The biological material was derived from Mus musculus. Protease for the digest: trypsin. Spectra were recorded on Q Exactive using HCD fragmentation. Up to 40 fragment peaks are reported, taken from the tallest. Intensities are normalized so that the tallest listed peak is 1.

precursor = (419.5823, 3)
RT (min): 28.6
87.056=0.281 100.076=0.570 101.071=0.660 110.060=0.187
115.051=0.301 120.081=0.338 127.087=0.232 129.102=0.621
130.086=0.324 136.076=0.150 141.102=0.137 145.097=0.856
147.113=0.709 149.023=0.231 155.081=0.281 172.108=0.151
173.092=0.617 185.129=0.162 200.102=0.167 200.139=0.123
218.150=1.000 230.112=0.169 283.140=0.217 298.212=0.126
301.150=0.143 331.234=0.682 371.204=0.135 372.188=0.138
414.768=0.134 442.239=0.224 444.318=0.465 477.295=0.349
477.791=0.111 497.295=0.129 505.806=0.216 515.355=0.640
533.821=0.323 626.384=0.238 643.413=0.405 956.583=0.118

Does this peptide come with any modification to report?
Yep: a diglycine remnant of ubiquitin on K5.

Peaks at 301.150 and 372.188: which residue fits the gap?
A residue mass of 71.037, that of alanine (A), matches the observed gap of 71.038.

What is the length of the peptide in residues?
Length: 11 residues.

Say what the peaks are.
147.11  y1 +K
218.15  y2 +A
331.23  y3 +L
444.32  y4 +L
515.36  y5 +A
643.41  y6 +Q
956.58  y8 +AK(gg)
173.09  b2 +AT
301.15  b3 +Q
372.19  b4 +A
129.10  y1-H2O
130.09  y1-NH3
200.14  y2-H2O
626.38  y6-NH3
155.08  b2-H2O
283.14  b3-H2O
145.10  a2
172.11  int(QA-CO)
185.13  int(AL)
200.10  int(QA)
230.11  int(TQ)
298.21  int(ALL)
371.20  int(K(gg)Q)
442.24  int(QAK(gg))
101.07  immonium Q

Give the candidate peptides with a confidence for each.
ATQAK(gg)QALLAK
Estimated confidence: 0.99

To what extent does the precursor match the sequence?
The mass error is +0.2 ppm, as the calculated m/z is 419.5822.

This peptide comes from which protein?
Large ribosomal subunit protein uL30-like 1 (Rpl7l1, Q9D8M4), residues 29 to 39.

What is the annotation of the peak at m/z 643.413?
m/z 643.413 is labelled y6, which refers to the last 6 residues (QALLAK), charge 1+.